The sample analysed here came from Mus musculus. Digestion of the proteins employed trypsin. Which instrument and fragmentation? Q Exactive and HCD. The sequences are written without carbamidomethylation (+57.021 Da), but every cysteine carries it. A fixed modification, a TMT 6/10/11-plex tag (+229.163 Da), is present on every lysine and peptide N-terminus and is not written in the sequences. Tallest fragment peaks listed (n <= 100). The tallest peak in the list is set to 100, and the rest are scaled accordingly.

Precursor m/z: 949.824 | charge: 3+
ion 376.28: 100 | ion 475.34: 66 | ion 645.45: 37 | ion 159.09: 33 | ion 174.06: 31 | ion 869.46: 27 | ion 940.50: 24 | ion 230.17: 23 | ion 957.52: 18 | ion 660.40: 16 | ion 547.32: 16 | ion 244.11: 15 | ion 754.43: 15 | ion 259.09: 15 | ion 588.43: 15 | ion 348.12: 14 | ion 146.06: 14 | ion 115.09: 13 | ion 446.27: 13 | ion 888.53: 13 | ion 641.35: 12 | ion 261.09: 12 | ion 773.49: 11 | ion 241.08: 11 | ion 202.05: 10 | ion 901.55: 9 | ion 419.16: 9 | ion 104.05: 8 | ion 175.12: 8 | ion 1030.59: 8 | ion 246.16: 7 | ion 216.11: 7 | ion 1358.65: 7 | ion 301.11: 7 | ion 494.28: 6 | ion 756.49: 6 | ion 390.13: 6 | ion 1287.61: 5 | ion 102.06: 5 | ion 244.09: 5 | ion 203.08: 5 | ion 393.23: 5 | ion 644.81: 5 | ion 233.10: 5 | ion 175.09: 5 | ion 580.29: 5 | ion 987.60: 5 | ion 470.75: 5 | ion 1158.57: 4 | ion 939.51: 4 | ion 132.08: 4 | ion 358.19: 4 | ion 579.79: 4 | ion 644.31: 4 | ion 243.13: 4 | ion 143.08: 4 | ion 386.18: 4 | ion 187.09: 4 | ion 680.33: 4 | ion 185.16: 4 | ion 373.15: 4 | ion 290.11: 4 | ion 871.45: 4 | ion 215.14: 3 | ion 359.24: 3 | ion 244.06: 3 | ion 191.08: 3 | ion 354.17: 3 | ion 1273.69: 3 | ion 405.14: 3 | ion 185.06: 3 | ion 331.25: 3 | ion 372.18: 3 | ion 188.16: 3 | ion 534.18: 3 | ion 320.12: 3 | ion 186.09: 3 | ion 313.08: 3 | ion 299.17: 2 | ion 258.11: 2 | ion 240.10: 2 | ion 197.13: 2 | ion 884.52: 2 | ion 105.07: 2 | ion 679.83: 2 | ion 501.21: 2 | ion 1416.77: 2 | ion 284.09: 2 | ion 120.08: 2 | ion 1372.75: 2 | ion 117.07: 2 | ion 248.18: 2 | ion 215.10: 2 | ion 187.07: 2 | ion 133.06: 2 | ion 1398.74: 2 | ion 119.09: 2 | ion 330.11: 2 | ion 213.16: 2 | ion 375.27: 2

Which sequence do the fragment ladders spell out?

A neutral mass of 2846.450 Da follows from the precursor at m/z 949.824 with charge 3+.

From a start of water plus a proton (19.018), the y ions read from the C-terminal end:
y1 376.28: +357.26 = K(+229.16)
y2 475.34: +99.06 = V
y3 588.43: +113.09 = L/I
y4 645.45: +57.02 = G
y6 888.53: +243.08 = a gap that fits D + Q, or E + N (order open)
y7 987.60: +99.07 = V
The last y ion falls 1859.86 short of MH+, which corresponds to a gap that this step does not resolve

From a start of one proton (1.007), the b ions read from the N-terminal end:
b1 393.23: +392.22 = Y with the terminal +229.16
b2 494.28: +101.05 = T
b3 641.35: +147.07 = F
b4 754.43: +113.08 = L/I
b5 869.46: +115.03 = D
b6 940.50: +71.04 = A
b ion 1158.57: +218.07 = a gap that fits A + M(+15.99), or M + S (order open)
b ion 1287.61: +129.04 = E
b ion 1358.65: +71.04 = A

Given the precursor mass, the b ion at 1358.65 and the y ion at 987.60 break bonds that are 502.21 apart: a gap that this step does not resolve

Combined: YTFLDA<218.07>EA<502.21>V<243.08>GLVK. These steps give only the mass of each gap. Leu and Ile weigh the same, so both are written L.

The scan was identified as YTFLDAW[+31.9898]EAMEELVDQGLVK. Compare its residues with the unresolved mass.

Gap 218.07 -> W[+31.9898] (218.069)
Gap 502.21 -> MEEL (502.210)
Gap 243.08 -> DQ (243.086)
Its calculated mass is 2846.445 Da, and the precursor gives 2846.450.

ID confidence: fairly high
Annotated peaks: immonium E (102.06) | immonium M (104.05) | immonium F (120.08) | immonium W (159.09) | int AM-CO (175.09) | int LV-CO (185.16) | int QG (186.09) | int DA (187.07) | int AM (203.08) | int LV (213.16) | int VD (215.10) | int EL-CO (215.14) | tag ion (230.17) | int ME-CO (233.10) | int EE-H2O (241.08) | int EL (243.13) | int DQ (244.09) | int EE (259.09) | int ME (261.09) | int AW[+31.9898] (290.11) | int QGL (299.17) | int DQG (301.11) | int W[+31.9898]E-CO (320.12) | int W[+31.9898]E-H2O (330.11) | int W[+31.9898]E (348.12) | int EEL-H2O (354.17) | int EEL (372.18) | y_1 (376.28) | int MEE (390.13) | b_1 (393.23) | int DAW[+31.9898] (405.14) | int AW[+31.9898]E (419.16) | y_2 (475.34) | b_2 (494.28) | int DAW[+31.9898]E (534.18) | y_3 (588.43) | b_3 (641.35) | y_4 (645.45) | b_4 (754.43) | y_5-NH3 (756.49) | b_5 (869.46) | y_6 (888.53) | b_6 (940.50) | y_7 (987.60) | b_7 (1158.57) | b_8 (1287.61) | b_9 (1358.65)